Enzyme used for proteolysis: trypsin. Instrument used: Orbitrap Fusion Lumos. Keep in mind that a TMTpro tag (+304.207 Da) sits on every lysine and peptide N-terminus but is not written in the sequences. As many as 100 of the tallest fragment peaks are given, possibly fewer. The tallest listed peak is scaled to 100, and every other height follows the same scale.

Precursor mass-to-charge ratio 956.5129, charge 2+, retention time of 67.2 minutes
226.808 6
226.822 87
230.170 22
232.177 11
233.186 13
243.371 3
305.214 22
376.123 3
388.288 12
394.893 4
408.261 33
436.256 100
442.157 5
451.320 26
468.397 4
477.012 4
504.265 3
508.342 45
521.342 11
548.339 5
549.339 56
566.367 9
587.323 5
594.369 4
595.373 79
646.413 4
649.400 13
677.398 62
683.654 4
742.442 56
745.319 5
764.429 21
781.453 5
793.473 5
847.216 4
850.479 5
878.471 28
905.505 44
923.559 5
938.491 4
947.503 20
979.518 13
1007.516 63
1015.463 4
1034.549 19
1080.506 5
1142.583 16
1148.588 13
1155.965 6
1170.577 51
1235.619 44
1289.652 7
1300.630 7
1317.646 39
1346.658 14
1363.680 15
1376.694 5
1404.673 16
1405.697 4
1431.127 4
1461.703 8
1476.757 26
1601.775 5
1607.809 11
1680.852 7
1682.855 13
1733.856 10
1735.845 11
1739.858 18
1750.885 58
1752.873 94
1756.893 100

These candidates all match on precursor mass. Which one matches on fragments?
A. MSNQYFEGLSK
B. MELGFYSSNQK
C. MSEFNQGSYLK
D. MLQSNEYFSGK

Choose D, MLQSNEYFSGK. The number of matched b and y ions is 4 for A, 4 for B, 4 for C and 20 for D.

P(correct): 99%
Peaks accounted for: 305.214 is whole tag, 408.261 is a1, 436.256 is b1, 451.320 is y1, 508.342 is y2, 521.342 is a2, 549.339 is b2, 595.373 is y3, 649.400 is a3, 677.398 is b3, 742.442 is y4, 764.429 is b4, 850.479 is a5, 878.471 is b5, 905.505 is y5, 947.503 is prec-18^2+, 979.518 is a6, 1007.516 is b6, 1034.549 is y6, 1142.583 is a7, 1148.588 is y7, 1170.577 is b7, 1235.619 is y8, 1289.652 is a8, 1300.630 is b8-17, 1317.646 is b8, 1346.658 is y9-17, 1363.680 is y9, 1404.673 is b9, 1461.703 is b10, 1476.757 is y10